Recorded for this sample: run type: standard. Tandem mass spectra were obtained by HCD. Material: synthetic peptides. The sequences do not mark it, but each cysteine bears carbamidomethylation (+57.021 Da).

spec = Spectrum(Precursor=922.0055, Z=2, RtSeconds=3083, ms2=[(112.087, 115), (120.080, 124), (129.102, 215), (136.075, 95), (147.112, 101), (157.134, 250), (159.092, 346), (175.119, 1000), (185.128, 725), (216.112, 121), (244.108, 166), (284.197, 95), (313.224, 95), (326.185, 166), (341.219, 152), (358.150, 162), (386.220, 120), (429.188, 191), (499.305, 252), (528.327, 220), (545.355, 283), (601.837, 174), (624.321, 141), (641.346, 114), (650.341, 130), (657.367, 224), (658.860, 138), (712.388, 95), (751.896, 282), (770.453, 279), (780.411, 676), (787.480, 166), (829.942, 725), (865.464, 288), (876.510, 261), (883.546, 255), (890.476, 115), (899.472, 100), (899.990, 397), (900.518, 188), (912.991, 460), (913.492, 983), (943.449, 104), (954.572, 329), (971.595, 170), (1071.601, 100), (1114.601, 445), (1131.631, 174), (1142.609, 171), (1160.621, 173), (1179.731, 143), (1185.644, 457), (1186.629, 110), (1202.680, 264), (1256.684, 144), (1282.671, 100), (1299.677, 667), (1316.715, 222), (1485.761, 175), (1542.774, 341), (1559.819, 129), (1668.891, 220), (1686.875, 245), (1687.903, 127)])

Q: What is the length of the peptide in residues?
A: Peptide length = 16 residues.

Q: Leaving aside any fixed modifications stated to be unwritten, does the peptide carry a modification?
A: Modifications to report: none.

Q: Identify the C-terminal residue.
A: Arginine [R].

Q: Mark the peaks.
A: 175.119 is y1 +R | 545.355 is y4 +TIR | 787.480 is y6 +LE | 971.595 is y8 +AL | 1131.631 is y9 +C | 1202.680 is y10 +A | 601.837 is y10^2+ | 1316.715 is y11 +N | 658.860 is y11^2+ | 751.896 is y12^2+ +W | 1559.819 is y13 +G | 780.411 is y13^2+ | 829.942 is y14^2+ +V | 865.464 is y15^2+ +A | 185.128 is b2 +LA | 284.197 is b3 +V | 341.219 is b4 +G | 641.346 is b6 +WN | 712.388 is b7 +A | 943.449 is b9 +CA | 1668.891 is b15 | 528.327 is y4-NH3 | 657.367 is y5-NH3 | 770.453 is y6-NH3 | 883.546 is y7-NH3 | 954.572 is y8-NH3 | 1114.601 is y9-NH3 | 1185.644 is y10-NH3 | 1299.677 is y11-NH3 | 650.341 is y11-NH3^2+ | 1485.761 is y12-NH3 | 1542.774 is y13-NH3 | 624.321 is b6-NH3 | 157.134 is a2 | 313.224 is a4 | 912.991 is precursor-H2O^2+ | 913.492 is precursor-NH3^2+ | 216.112 is int(GW-CO) | 244.108 is int(GW) | 358.150 is int(GWN) | 429.188 is int(GWNA) | 112.087 is imm(R-NH3) | 159.092 is imm(W)

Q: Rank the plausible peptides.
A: LAVGWNACALLETIRR
ID confidence: 0.99
Other possibilities: none in contention

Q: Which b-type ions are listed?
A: b2, b3, b4, b6, b7, b9 and b15.

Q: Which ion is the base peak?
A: Ion: y1. m/z: 175.119. Corresponds to the last residue (R), charge 1+.